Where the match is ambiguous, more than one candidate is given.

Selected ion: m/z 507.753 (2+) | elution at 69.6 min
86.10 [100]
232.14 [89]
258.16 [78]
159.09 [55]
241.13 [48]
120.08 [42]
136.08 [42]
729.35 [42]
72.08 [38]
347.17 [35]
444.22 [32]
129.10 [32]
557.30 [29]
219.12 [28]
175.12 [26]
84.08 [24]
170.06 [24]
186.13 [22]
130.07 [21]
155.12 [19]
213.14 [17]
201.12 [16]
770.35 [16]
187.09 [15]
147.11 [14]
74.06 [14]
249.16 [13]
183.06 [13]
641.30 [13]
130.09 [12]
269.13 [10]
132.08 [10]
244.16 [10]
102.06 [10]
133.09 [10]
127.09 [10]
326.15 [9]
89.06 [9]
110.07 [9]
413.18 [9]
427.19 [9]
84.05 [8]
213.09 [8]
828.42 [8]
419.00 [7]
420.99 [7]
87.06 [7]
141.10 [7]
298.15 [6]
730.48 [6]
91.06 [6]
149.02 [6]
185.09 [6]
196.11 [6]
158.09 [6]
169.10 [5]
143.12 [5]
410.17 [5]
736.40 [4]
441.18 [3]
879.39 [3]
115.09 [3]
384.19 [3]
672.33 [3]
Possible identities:
1) WVGDLPN(+0.98)GR (confidence 99%)
Calculated monoisotopic mass: 1013.4930 Da
Share of listed intensity explained: 47%
Backbone bonds with an ion: 8 of 8
Protein match: Mucin-like protein 1 (MUCL1, Q96DR8)
Residues: 79-87
Taxon: Homo sapiens
Measured neutral mass: 1013.491 Da
Ion assignments: 72.08 = imm(V) | 86.10 = imm(L/I) | 158.09 = y1-NH3+ | 159.09 = imm(W) | 175.12 = y1+ | 185.09 = internal PN(+0.98)-CO | 213.09 = internal PN(+0.98) | 232.14 = y2+ | 258.16 = a2+ | 347.17 = y3+ | 427.19 = y4-NH3+ | 444.22 = y4+ | 557.30 = y5+ | 672.33 = y6+ | 729.35 = y7+ | 828.42 = y8+

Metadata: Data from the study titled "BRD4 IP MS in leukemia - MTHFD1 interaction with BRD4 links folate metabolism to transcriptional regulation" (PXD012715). This one is from Homo sapiens. Sample conditions: material: nuclear extract of leukemia cells; extract: BRD4 immunopurification, on-bead digest. Cleaved with trypsin. Tandem mass spectra were obtained on Q Exactive by means of HCD fragmentation.